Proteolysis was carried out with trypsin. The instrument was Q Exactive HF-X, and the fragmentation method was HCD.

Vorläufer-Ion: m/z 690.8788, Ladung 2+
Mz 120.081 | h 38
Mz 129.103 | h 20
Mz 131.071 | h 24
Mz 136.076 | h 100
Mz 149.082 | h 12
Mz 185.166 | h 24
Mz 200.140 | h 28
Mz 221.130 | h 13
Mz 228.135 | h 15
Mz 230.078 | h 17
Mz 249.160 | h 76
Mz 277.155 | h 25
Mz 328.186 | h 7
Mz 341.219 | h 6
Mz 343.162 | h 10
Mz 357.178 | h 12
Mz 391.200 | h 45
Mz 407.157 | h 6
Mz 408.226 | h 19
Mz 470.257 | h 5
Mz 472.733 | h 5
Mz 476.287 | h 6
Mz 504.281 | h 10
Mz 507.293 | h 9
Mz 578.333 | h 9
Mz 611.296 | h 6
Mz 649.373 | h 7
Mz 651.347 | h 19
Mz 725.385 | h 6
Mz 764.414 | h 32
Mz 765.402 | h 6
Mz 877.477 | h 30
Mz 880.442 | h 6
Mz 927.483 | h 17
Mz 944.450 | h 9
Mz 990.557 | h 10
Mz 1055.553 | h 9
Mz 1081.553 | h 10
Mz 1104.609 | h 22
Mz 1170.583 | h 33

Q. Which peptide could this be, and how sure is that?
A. YINIIDAAVFNK
Match probability: 0.99
Runners-up: none in contention

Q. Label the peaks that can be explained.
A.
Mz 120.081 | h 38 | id immonium F
Mz 129.103 | h 20 | id y1-H2O
Mz 131.071 | h 24 | id none
Mz 136.076 | h 100 | id immonium Y
Mz 149.082 | h 12 | id none
Mz 185.166 | h 24 | id none
Mz 200.140 | h 28 | id int(IN-CO)
Mz 221.130 | h 13 | id none
Mz 228.135 | h 15 | id int(IN)
Mz 230.078 | h 17 | id none
Mz 249.160 | h 76 | id a2
Mz 277.155 | h 25 | id b2
Mz 328.186 | h 7 | id none
Mz 341.219 | h 6 | id int(INI)
Mz 343.162 | h 10 | id none
Mz 357.178 | h 12 | id int(DAAV)
Mz 391.200 | h 45 | id b3
Mz 407.157 | h 6 | id none
Mz 408.226 | h 19 | id y3
Mz 470.257 | h 5 | id none
Mz 472.733 | h 5 | id none
Mz 476.287 | h 6 | id a4
Mz 504.281 | h 10 | id b4
Mz 507.293 | h 9 | id y4
Mz 578.333 | h 9 | id y5
Mz 611.296 | h 6 | id none
Mz 649.373 | h 7 | id y6
Mz 651.347 | h 19 | id none
Mz 725.385 | h 6 | id none
Mz 764.414 | h 32 | id none
Mz 765.402 | h 6 | id none
Mz 877.477 | h 30 | id y8
Mz 880.442 | h 6 | id none
Mz 927.483 | h 17 | id none
Mz 944.450 | h 9 | id none
Mz 990.557 | h 10 | id y9
Mz 1055.553 | h 9 | id none
Mz 1081.553 | h 10 | id none
Mz 1104.609 | h 22 | id y10
Mz 1170.583 | h 33 | id none

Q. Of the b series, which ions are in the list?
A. b2, b3 and b4.

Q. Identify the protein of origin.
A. Uncharacterized protein (PF3D7_1438600, Q8IL82), residues 252 to 263.

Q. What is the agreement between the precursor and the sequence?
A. -1.3 ppm, based on a calculated m/z of 690.8797.